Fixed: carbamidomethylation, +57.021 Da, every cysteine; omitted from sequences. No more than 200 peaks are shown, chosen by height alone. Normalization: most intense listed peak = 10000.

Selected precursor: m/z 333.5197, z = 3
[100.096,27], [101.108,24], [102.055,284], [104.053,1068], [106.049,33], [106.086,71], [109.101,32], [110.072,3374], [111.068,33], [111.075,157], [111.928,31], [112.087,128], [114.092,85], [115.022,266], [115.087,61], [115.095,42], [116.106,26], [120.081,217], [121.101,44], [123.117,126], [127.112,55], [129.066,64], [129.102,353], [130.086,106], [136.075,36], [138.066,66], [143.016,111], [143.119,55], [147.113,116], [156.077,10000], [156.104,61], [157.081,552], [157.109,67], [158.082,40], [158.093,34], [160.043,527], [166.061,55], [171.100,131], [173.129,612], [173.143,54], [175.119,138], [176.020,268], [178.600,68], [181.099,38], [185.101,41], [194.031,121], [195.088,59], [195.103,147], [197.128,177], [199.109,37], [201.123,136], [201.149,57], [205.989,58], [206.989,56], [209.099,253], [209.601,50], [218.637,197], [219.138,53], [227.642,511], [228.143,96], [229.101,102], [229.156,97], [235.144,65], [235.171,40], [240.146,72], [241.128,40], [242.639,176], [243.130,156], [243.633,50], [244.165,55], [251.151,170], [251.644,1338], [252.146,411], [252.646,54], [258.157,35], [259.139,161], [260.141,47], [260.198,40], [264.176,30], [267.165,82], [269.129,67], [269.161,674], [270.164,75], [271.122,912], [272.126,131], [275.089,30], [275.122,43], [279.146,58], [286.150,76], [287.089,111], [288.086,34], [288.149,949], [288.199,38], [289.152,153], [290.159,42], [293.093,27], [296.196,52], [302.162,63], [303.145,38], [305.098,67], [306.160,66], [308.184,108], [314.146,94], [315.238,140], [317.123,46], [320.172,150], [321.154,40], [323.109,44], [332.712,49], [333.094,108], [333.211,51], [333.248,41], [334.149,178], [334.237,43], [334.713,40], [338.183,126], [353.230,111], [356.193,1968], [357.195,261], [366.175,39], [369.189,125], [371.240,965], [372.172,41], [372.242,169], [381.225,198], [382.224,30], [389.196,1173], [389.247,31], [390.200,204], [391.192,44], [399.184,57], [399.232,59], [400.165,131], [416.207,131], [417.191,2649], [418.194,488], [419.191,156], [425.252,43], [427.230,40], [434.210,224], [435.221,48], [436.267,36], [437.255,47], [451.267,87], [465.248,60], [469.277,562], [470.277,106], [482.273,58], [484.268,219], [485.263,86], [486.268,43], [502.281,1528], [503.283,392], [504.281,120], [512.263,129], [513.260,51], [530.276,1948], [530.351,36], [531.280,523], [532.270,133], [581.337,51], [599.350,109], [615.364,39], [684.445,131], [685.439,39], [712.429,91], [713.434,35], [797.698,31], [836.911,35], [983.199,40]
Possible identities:
- MREIISIH: confident
Modifications: none
Elemental formula: C43H75N13O12S
Calculated mass: 997.5379 Da
Share of listed intensity explained: 71%
Bonds covered: 6 of 7
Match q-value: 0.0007
Observed mass: 997.537 Da
Termini: one end was not made by the enzyme
Labelled peaks:
156.08  y1
110.07  Imm-H
417.19  b3
356.19  y3
530.28  b4
502.28  a4
389.20  a3
104.05  Imm-M
288.15  b2
271.12  b2-17
269.16  y2
173.13  int. IS-28
469.28  y4
157.08  y1 iso1
531.28  b4 iso1
418.19  b3 iso1
503.28  a4 iso1
102.06  Imm-E
357.20  y3 iso1
209.10  b3(2+)
390.20  a3 iso1
381.23  int. REI-18
251.15  y2-18
111.08  Imm-H iso1
289.15  b2 iso1
201.12  int. IS
272.13  b2-17 iso1
400.17  b3-17
512.26  b4-18
112.09  Imm-R-17
338.18  y3-18
470.28  y4 iso1
451.27  y4-18
286.15  int. RE
270.16  y2 iso1
178.60  y3(2+)
138.07  y1-18
235.14  y4(2+)
399.23  int. REI
399.18  b3-18
209.60  b3(2+) iso1
425.25  y7-18(2+)
258.16  int. RE-28
382.22  int. REI-18 iso1

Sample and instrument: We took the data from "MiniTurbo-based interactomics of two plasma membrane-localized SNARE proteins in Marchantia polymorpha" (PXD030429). Species of origin: Marchantia polymorpha. Digestion of the proteins employed trypsin. Mass spectrometer: Q Exactive. Fragmentation method: HCD.